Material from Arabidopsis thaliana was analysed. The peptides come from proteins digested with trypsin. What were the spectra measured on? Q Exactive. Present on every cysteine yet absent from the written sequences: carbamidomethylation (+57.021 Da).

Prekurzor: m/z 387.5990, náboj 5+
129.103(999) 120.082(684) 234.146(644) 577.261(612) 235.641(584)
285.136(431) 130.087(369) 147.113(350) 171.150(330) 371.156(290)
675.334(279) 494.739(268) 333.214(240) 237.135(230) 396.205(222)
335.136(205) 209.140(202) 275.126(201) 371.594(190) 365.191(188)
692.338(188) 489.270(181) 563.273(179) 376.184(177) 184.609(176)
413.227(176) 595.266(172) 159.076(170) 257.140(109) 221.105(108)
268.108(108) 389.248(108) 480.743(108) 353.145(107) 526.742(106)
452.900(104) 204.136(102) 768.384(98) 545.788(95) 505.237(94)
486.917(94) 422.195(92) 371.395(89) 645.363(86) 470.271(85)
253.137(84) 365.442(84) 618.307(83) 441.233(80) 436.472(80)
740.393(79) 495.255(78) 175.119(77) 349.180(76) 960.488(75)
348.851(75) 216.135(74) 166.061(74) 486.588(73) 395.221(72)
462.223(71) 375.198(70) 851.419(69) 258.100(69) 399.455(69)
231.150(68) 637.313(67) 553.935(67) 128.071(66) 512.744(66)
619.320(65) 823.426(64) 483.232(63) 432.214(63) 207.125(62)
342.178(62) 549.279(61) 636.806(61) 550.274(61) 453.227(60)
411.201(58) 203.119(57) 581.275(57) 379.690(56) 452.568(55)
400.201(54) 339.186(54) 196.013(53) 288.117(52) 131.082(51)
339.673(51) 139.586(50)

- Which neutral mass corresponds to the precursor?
  A neutral mass of 1932.959 Da follows from (m/z − 1.00728) × 5.

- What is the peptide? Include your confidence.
  KFHHM[Oxidation]FTERPHHVSK
Assignment confidence: confident

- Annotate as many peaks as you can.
  imm(F) 120.082
y1-H2O 129.103
y1-NH3 130.087
y1 147.113
y5+++ 203.119
y2-H2O 216.135
y2 234.146
y4++ 235.641
y3 333.214
b3-H2O 395.221
b3-NH3 396.205
b3 413.227
int. FHH 422.195
y11+++ 462.223
y4 470.271
y9++ 545.788
y10++ 619.320

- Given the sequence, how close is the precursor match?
  The calculated value is m/z 387.5979, and the resulting error is +2.9 ppm.

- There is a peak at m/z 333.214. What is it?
  Ion y3 is the peak at m/z 333.214: the last 3 residues (VSK), charge 1+.

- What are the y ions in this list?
  y1, y2, y3, y4, y5, y9, y10 and y11.

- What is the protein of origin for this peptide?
  MLP-like protein 43 (MLP43, Q9SSK5), residues 23 to 37 (shared; other genes: 2).